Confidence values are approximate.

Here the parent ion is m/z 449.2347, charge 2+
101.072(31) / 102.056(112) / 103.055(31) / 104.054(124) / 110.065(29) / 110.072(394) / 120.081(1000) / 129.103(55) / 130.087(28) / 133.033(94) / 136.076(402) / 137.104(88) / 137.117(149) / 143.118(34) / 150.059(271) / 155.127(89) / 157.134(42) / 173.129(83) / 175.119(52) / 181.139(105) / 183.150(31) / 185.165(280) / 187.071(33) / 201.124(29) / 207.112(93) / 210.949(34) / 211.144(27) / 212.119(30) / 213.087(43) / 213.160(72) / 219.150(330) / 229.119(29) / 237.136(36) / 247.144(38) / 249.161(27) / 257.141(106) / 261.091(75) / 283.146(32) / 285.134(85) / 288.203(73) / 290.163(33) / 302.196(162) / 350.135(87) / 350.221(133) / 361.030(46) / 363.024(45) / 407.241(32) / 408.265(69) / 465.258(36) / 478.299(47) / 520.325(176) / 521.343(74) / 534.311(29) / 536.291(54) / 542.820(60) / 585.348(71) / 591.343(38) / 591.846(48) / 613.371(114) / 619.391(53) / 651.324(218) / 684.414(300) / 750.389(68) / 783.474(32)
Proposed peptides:
- FVDAYFK[+8.0142] (95%)
Share of listed intensity explained: 39% | Cleavages seen: 6 of 6 | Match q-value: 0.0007 | Taxon: Homo sapiens | Observed mass: 896.455 Da
Marked peaks: 120.081 F immonium; 136.076 Y immonium; 137.117 y1-H2O+; 155.127 y1+; 219.150 a2+; 247.144 b2+; 302.196 y2+; 350.135 DAY internal; 465.258 y3+; 536.291 y4+; 651.324 y5+; 750.389 y6+

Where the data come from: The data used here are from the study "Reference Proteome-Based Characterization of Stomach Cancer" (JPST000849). The sample was obtained from Homo sapiens. Recorded for this sample: strain: SNU-16; material: cells; health: stomach cancer; fraction: fraction 6. Proteins were subjected to digestion with trypsin. Run on Q Exactive, fragmented with HCD.